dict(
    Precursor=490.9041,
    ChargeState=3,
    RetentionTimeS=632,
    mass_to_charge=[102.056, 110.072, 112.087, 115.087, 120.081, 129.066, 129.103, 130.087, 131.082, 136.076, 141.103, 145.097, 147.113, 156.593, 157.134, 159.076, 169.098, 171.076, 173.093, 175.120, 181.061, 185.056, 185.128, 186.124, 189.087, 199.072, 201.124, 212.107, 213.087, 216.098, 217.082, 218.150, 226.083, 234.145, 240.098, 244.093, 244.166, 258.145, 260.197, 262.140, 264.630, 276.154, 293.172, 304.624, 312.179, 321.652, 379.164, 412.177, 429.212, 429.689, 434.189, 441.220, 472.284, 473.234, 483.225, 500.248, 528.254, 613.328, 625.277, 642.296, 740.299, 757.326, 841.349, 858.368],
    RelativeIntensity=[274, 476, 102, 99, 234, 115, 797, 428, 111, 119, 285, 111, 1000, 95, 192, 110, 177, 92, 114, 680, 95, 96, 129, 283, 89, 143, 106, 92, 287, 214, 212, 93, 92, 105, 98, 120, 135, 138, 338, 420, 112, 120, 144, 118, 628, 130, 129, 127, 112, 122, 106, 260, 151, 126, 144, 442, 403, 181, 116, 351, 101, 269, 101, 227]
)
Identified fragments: 175.120 is y_1 +R, 312.179 is y_2 +H, 156.593 is y_2(2+), 441.220 is y_3 +E, 528.254 is y_4 +S, 264.630 is y_4(2+), 642.296 is y_5 +N, 321.652 is y_5(2+), 757.326 is y_6 +D, 379.164 is y_6(2+), 858.368 is y_7 +T, 429.689 is y_7(2+), 244.093 is b_2 +NE, 429.212 is b_3 +K(+57.02), 500.248 is b_4 +A, 613.328 is b_5 +I, 212.107 is y_3-H2O(2+), 740.299 is y_6-NH3, 841.349 is y_7-NH3, 226.083 is b_2-H2O, 483.225 is b_4-NH3, 216.098 is a_2, 157.134 is internal AI-CO, 185.128 is internal AI, 189.087 is internal TD-CO, 199.072 is internal TD-H2O, 217.082 is internal TD, 102.056 is imm. E, 110.072 is imm. H, 112.087 is imm. R-NH3
Sequences that fit: {"NEK(+57.02)AITDNSEHR": "very likely"}
Modifications: carbamidomethylation on K3
Error: +3.1 ppm
Backbone bonds with an ion: 10 of 11
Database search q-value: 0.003
Organism: Caenorhabditis elegans
Neutral mass: 1469.690 Da
Stretches of unproven order: N1-E2

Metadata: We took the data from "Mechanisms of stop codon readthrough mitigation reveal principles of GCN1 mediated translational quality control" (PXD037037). The study's record names Caenorhabditis elegans and Homo sapiens. The proteins underwent trypsin digestion. Setup: Q Exactive HF, HCD.